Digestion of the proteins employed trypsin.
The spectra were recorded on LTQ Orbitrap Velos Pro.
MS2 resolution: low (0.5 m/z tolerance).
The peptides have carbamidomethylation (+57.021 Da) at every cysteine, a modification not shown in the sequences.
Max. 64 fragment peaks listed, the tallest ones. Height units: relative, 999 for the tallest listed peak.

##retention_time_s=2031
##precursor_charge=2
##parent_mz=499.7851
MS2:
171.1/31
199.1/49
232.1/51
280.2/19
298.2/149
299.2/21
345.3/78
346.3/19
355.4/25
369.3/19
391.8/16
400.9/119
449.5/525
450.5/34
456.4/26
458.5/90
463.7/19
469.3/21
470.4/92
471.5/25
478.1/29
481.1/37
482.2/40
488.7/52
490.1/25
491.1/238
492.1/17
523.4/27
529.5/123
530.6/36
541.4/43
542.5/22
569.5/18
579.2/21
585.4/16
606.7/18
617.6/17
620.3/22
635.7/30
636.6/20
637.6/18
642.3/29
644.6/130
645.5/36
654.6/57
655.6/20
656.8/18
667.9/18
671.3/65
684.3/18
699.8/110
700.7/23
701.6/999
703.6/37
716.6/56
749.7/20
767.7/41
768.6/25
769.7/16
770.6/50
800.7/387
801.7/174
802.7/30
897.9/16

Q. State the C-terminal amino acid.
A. R, that is, arginine.

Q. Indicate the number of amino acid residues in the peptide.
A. 10 residues.

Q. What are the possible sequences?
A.
1. TPVGDALLGR (99%)

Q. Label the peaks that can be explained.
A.
701.6  y7
449.5  y9++
800.7  y8
491.1  prec-H2O++
801.7  y8 M+1
298.2  b3
644.6  y6
529.5  y5
400.9  y8++
470.4  b5
458.5  y4
345.3  y3
654.6  b7
232.1  y2
199.1  b2
541.4  b6
767.7  b8
645.5  y6 M+1
530.6  y5 M+1
523.4  b6-H2O
471.5  b5 M+1
355.4  b4
768.6  b8 M+1
655.6  b7 M+1

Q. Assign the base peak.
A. m/z: 701.6 | Ion: y7 | Description: the last 7 residues (GDALLGR), charge 1+

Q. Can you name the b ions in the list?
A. b2, b3, b4, b5, b6, b7 and b8.